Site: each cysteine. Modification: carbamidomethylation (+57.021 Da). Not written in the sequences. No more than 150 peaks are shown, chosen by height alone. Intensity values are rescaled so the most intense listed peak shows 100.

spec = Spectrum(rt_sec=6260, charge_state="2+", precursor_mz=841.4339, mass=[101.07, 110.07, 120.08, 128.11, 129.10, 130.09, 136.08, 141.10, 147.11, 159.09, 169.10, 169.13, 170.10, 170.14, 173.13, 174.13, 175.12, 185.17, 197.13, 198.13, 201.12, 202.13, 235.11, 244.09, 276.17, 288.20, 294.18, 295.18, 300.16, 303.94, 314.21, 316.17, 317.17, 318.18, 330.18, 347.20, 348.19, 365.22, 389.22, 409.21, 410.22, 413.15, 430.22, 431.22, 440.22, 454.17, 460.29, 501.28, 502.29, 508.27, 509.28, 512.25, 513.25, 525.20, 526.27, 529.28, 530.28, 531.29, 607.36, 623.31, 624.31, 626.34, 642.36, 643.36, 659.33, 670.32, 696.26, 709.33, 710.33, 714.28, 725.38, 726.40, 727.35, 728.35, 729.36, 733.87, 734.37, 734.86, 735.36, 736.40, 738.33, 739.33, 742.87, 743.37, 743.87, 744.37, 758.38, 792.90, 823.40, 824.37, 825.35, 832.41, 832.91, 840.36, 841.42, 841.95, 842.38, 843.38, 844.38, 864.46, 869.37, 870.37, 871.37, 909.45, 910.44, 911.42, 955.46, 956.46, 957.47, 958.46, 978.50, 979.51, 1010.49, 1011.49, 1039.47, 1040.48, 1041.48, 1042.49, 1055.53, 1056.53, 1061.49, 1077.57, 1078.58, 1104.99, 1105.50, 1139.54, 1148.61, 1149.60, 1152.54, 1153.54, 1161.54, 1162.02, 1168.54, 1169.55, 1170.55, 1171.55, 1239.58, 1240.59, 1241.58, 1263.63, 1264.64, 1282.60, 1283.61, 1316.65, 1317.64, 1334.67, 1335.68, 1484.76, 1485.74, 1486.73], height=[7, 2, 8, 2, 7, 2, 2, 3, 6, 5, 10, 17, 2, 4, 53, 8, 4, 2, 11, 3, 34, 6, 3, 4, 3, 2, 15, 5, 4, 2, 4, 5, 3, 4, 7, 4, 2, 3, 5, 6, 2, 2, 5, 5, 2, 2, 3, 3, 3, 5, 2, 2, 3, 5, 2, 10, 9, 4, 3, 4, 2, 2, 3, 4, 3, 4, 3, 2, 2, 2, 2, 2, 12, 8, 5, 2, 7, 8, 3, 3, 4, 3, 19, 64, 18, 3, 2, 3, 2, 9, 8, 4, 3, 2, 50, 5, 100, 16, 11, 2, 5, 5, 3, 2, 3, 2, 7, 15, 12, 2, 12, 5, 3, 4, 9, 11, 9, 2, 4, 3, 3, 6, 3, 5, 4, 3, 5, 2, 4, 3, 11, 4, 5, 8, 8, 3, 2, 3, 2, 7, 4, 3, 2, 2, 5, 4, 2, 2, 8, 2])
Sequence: FSLADAVNQEFLATR [0.90]
Mods: none | Precursor mass error: +3.6 ppm | Cleavages seen: 13 of 14 | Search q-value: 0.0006 | Organism: Mus musculus | Peptide ends: one end was not made by the enzyme | Residues whose order the peaks leave open: F1-S2
Fragment annotation:
* 101.07 = Q immonium
* 120.08 = F immonium
* 175.12 = y1
* 235.11 = b2
* 276.17 = y2
* 330.18 = b3-H2O
* 347.20 = y3
* 348.19 = b3
* 460.29 = y4
* 607.36 = y5
* 659.33 = y12-NH3++
* 736.40 = y6
* 864.46 = y7
* 978.50 = y8
* 979.51 = y8 isotope
* 1077.57 = y9
* 1078.58 = y9 isotope
* 1148.61 = y10
* 1263.63 = y11
* 1264.64 = y11 isotope
* 1316.65 = y12-H2O
* 1317.64 = b12-H2O
* 1334.67 = y12
* 1335.68 = y12 isotope

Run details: The sample material stems from Mus musculus. Experimental condition: genotype: wild type; health: healthy. Digestion: trypsin. Spectra from Q Exactive HF-X, fragmentation method HCD.